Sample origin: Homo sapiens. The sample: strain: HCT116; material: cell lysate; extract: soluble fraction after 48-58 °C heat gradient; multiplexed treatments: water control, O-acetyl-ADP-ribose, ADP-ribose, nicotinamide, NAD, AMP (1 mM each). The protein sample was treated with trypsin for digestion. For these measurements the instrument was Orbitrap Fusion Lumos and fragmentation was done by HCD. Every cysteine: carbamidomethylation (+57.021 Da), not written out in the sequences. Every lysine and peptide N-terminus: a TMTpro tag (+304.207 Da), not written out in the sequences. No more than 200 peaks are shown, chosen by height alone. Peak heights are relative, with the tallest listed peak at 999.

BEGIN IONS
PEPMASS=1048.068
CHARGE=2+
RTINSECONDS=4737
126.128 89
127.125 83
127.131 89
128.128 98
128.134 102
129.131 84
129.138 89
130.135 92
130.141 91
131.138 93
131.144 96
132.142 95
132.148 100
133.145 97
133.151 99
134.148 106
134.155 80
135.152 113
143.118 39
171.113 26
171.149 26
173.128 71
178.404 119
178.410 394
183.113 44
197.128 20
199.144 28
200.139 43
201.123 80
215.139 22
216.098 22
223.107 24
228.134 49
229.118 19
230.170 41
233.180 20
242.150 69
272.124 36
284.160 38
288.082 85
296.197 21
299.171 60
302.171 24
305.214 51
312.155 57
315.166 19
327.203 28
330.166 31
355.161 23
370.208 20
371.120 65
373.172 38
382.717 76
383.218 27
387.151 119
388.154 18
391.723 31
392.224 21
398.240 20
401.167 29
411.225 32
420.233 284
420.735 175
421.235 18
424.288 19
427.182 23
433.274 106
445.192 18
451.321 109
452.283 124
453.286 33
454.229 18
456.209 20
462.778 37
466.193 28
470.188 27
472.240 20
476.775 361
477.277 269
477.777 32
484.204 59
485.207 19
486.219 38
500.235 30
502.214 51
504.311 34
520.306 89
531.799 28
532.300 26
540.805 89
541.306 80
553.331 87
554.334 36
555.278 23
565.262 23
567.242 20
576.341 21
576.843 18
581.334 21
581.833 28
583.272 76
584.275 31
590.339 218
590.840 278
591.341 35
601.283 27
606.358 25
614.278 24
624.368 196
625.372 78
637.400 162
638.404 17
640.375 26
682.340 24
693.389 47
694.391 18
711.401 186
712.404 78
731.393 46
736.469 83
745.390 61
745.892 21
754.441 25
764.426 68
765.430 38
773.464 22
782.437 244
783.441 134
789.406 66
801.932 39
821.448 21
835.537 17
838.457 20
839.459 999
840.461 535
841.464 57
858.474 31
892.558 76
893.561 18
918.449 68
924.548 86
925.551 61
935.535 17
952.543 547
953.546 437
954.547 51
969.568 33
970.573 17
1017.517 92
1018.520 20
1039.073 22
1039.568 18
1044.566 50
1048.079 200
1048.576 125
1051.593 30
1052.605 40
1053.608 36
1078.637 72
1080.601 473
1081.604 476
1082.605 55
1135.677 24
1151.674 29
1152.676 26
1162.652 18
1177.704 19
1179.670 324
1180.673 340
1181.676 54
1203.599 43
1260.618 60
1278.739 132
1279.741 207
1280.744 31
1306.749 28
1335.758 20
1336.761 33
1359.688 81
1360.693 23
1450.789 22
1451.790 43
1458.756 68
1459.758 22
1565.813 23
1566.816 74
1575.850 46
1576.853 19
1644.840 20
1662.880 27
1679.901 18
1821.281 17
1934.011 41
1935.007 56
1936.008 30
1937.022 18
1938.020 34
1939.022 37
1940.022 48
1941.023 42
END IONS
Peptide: QSPGDEVWGVVWK
Confidence in the match: probable, 90%
Molecular formula: C85[13C]14H149N19[15N]4O26; Intensity explained: 23%; Backbone bonds with an ion: 10 of 12; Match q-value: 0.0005; Protein match: Gamma-glutamylcyclotransferase (GGCT, O75223); Taxon: Homo sapiens; Observed mass: 2094.121 Da; Stretches of unproven order: P3-D5
Assigned peaks: 451.321 [y1 +K], 637.400 [y2 +W], 736.469 [y3 +V], 835.537 [y4 +V], 892.558 [y5 +G], 1078.637 [y6 +W], 1177.704 [y7 +V], 1306.749 [y8 +E], 1575.850 [y11 +PGD], 1662.880 [y12 +S], 433.274 [b1 +Q], 520.306 [b2 +S], 789.406 [b5 +PGD], 918.449 [b6 +E], 1017.517 [b7 +V], 1203.599 [b8 +W], 1260.618 [b9 +G], 1359.688 [b10 +V], 1458.756 [b11 +V], 1644.840 [b12 +W], 731.393 [y10-NH3++], 1039.073 [precursor-H2O++], 1048.079 [precursor++], 305.214 [intact tag], 126.128 [reporter ion], 127.125 [reporter ion], 127.131 [reporter ion], 128.128 [reporter ion], 128.134 [reporter ion], 129.131 [reporter ion], 129.138 [reporter ion], 130.135 [reporter ion], 130.141 [reporter ion], 131.138 [reporter ion], 131.144 [reporter ion], 132.142 [reporter ion], 132.148 [reporter ion], 133.145 [reporter ion], 133.151 [reporter ion], 134.148 [reporter ion], 134.155 [reporter ion], 135.152 [reporter ion], 638.404 [y2 isotope], 893.561 [y5 isotope], 1018.520 [b7 isotope], 1039.568 [precursor-H2O++ isotope], 1048.576 [precursor++ isotope], 1360.693 [b10 isotope], 1459.758 [b11 isotope], 1576.853 [y11 isotope]